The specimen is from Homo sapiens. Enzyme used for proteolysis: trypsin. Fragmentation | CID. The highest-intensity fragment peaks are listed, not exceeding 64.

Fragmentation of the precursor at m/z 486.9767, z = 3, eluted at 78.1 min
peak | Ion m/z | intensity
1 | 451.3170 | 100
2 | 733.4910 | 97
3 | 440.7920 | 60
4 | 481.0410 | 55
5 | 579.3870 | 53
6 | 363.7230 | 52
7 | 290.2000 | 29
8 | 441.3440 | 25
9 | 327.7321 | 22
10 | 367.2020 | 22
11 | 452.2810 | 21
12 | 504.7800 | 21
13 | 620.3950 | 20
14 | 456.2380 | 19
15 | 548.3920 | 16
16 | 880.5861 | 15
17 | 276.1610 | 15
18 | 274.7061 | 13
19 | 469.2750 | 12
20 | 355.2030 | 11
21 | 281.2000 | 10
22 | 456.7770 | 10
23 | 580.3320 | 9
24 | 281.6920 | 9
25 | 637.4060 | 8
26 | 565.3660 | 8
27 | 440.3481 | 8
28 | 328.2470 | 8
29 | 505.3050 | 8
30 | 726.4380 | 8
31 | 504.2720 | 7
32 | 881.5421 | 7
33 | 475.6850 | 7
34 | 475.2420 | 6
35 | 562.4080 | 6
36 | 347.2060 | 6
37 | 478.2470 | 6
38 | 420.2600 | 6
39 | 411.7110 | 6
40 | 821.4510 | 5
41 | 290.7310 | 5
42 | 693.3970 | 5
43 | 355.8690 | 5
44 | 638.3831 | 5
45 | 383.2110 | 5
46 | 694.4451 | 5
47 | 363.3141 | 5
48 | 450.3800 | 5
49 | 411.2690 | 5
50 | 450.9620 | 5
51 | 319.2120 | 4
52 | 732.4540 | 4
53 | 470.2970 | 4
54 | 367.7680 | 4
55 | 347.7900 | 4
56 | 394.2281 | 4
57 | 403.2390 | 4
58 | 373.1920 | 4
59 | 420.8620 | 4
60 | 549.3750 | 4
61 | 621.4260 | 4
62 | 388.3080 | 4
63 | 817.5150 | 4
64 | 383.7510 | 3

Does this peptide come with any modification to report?
Yes (a TMTpro tag on the N-terminus and a TMTpro tag on K7).

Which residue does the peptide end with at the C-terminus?
Lysine (K).

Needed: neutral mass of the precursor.
Result 1457.908 Da; calc: (m/z − 1.00728) × 3.

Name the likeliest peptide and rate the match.
[TMTpro]-TTLLFQK[TMTpro]
Match probability: 0.85
Other contenders: none of these, probability 0.15

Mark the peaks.
y2^2+	290.2000
y3-NH3^2+	355.2030
y3^2+	363.7230
y4^2+	420.2600
y1	451.3170
y2	579.3870
b3	620.3950
y3	726.4380
b4	733.4910

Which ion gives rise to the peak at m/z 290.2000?
That's y2^2+ at m/z 290.2000, in other words the last 2 residues (QK), charge 2+.